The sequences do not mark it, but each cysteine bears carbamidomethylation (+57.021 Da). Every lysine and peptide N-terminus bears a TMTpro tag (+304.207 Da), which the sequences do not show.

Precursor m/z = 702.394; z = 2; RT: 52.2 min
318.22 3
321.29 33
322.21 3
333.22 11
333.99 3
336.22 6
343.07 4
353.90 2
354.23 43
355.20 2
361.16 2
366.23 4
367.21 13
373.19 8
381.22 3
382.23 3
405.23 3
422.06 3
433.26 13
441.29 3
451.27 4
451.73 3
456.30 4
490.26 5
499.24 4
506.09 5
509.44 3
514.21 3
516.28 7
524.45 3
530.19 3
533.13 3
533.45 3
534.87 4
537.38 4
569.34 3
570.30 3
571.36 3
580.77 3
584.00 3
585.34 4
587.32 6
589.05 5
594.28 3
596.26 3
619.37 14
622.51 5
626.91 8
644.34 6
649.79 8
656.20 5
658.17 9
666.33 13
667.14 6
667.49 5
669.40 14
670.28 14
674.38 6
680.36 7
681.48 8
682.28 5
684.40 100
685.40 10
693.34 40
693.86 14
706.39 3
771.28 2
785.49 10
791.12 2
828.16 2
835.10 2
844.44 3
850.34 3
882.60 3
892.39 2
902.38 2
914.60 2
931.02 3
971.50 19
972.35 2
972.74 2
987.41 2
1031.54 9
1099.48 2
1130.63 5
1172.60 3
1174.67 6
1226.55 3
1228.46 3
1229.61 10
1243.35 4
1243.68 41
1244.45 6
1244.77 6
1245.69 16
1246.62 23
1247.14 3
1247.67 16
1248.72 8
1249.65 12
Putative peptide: QGESPVEVVR
Confidence: high, 99%
Modifications: only the fixed ones | Theoretical neutral mass: 1402.7741 Da | Intensity explained: 20% | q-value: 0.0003 | Species: Streptomyces formicae | Observed mass: 1402.773 Da | Stretches of unproven order: P5-E7
Annotation: 373.19 -> y3; 405.23 -> a1; 433.26 -> b1; 490.26 -> b2; 619.37 -> b3; 680.36 -> y6-H2O; 681.48 -> y6-NH3; 682.28 -> y6-NH3 iso1; 693.34 -> parent-H2O 2+; 706.39 -> b4; 785.49 -> y7; 971.50 -> y9; 972.35 -> y9 iso1; 1031.54 -> b7; 1130.63 -> b8; 1229.61 -> b9

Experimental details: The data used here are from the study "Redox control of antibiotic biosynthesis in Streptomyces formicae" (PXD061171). Source organism: Streptomyces formicae. Recorded for this sample: material: whole-cell biomass; medium: SFM agar; time: 5 days growth. Enzymatic digestion was performed using trypsin. Acquisition details: instrument Orbitrap Eclipse, fragmentation CID. Fragment masses are of low resolution, good to about 0.5 m/z.